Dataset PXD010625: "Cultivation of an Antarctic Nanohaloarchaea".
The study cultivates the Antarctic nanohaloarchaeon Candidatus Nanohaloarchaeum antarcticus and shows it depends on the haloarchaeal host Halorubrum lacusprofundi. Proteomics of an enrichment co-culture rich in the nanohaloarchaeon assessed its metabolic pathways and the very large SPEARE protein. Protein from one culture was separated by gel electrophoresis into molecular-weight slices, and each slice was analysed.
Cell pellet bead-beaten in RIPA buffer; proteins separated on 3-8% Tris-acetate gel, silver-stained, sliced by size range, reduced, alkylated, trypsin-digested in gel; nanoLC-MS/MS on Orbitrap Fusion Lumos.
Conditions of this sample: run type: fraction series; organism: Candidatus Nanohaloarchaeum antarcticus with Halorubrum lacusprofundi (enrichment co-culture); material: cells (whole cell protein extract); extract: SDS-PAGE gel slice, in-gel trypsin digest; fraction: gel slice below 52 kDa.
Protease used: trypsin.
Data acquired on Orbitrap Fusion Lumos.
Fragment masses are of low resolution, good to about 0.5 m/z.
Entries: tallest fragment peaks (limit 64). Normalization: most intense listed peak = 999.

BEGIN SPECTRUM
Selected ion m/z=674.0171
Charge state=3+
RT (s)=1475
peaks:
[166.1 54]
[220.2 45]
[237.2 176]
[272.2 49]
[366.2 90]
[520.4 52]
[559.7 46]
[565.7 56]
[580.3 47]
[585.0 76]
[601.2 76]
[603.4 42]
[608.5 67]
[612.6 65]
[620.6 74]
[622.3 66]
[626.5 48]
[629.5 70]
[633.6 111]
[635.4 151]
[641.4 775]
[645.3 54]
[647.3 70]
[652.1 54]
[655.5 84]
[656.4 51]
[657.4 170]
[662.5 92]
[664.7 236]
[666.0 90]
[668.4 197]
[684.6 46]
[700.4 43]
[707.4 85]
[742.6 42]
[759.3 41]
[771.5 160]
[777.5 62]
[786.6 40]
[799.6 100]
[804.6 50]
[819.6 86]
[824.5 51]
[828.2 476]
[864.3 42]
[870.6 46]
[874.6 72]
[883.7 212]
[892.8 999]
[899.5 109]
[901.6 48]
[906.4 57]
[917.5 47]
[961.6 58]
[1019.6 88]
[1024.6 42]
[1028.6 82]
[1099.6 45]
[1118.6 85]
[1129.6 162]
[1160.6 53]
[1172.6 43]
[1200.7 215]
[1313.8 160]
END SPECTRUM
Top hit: VHEGGGAVLATEKNHFTPR
Probability correct: 99%
Competing matches: nothing close
Modified residues: none
Calculated monoisotopic mass: 2019.0286 Da
Intensity explained: 61%
Bonds covered: 14 of 18
Neutral mass: 2019.029 Da
Order taken from the database: G5-V8, P18-R19
Assigned peaks: 272.2 y2 | 520.4 y4 | 657.4 y5 | 771.5 y6 | 899.5 y7 | 1028.6 y8 | 1129.6 y9 | 1200.7 y10 | 1313.8 y11 | 799.6 y15 2+ | 828.2 y16 2+ | 892.8 y17 2+ | 641.4 y18 3+ | 237.2 b2 | 366.2 b3 | 707.4 b8 | 824.5 b16 2+ | 883.7 y17-H2O 2+ | 635.4 y18-H2O 3+ or y18-NH3 3+ | 668.4 parent-H2O 3+